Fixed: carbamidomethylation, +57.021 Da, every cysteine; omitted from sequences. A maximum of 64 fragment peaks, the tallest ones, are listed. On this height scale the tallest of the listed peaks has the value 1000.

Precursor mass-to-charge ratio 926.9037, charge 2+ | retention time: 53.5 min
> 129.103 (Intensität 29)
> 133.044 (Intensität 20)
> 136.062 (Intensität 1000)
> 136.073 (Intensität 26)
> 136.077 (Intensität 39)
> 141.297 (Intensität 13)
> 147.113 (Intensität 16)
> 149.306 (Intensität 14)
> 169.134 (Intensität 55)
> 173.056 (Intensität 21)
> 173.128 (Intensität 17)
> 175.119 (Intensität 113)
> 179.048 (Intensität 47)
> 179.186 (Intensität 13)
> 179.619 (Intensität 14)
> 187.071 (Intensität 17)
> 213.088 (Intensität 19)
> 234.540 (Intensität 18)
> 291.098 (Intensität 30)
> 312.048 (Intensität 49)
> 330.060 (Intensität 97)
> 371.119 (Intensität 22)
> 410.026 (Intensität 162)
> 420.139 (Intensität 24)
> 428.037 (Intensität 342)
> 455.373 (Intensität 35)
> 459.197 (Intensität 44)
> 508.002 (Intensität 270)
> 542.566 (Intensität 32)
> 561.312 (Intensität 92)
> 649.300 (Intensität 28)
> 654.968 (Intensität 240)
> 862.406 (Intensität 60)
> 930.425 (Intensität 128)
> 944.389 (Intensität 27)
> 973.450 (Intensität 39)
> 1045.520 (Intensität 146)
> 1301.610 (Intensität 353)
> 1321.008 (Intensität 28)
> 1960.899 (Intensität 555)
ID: DGESYPVQDDADWISR (prob. 90%)
Modified residues: none
Chemical formula: C79H113N21O31
Intensity explained: 16%
Bonds covered: 5 of 15
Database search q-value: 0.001
Order not shown by the fragments: D1-G2, E3-Y5, P6-D9, D10-D12, W13-S15
Marked peaks: 136.077 [Y immonium], 173.056 [b2], 175.119 [y1], 371.119 [b4-H2O], 561.312 [y4], 862.406 [y7], 1301.610 [y11]

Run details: Protease used: trypsin.